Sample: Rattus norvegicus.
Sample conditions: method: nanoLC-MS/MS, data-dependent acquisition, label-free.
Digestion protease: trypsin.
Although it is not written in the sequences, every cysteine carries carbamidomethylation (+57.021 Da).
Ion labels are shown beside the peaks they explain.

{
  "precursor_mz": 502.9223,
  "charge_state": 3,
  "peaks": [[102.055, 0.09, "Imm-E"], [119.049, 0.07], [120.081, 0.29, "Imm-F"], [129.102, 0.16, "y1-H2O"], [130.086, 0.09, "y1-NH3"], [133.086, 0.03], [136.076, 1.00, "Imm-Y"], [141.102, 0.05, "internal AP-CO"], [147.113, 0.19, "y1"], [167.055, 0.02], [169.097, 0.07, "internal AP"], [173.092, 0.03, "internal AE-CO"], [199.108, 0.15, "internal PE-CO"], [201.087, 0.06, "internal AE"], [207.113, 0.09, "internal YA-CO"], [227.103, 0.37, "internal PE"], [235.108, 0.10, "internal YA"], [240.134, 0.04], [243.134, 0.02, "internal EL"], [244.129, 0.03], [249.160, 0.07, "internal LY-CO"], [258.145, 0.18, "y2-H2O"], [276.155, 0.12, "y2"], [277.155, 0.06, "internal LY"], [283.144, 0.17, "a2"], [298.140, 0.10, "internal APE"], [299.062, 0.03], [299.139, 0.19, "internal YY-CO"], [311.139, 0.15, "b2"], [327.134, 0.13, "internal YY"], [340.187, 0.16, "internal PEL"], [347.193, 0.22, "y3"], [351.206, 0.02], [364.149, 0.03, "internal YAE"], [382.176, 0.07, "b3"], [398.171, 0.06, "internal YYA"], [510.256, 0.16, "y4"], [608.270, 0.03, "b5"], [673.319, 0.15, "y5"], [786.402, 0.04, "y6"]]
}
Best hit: FYAPELLYYAEK (99%)
PTMs: none
Chemical formula: C75H103N13O20
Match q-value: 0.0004
Protein match: Albumin (Alb, P02770)
Residues: 173-184
Precursor neutral mass: 1505.745 Da
Cleavage: one end was not made by the enzyme